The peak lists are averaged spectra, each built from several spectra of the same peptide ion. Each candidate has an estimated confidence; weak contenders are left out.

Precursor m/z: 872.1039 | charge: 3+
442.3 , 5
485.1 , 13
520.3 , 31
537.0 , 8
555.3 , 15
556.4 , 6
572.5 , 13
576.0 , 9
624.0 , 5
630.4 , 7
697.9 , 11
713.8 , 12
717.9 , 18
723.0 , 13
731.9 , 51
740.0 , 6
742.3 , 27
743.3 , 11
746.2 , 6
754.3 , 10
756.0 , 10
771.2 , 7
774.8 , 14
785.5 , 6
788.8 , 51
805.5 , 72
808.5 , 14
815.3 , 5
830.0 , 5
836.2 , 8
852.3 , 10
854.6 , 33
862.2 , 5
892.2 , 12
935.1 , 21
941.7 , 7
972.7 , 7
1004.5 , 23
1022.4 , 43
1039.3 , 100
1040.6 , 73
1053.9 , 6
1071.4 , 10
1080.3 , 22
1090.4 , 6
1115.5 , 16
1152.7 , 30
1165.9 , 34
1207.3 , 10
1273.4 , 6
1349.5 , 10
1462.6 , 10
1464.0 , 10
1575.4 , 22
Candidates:
#1 NGITSVSSSPFGSAGILPISWAYM[Oxidation]R, probability 90%
Chemical formula: C117H180N30O36S
Explained intensity: 51%
Bonds covered: 10 of 24
Order taken from the database: N1-I3, S9-G15, P18-S20, W21-A22, Y23-R25
Labelled peaks:
  1039.3 y8+
  731.9 b16++
  788.8 b17++
  1022.4 y19++
  1165.9 y22++
  520.3 y8++
  1152.7 y9+
  742.3 y5+
  935.1 y17++
  1115.5 y21++
  555.3 b6-NH3+
  723.0 b16-H2O++
  485.1 y3+
  743.3 y5+ iso1
  1462.6 b16+
  1071.4 y20++
  1349.5 b15+
  556.4 b6-NH3+ iso1
  746.2 b8+
  815.3 b9-H2O+

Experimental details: The biological material was derived from Schizosaccharomyces pombe. Note that fragmentation was by CID. Expect fragment mass errors of up to 0.5 m/z.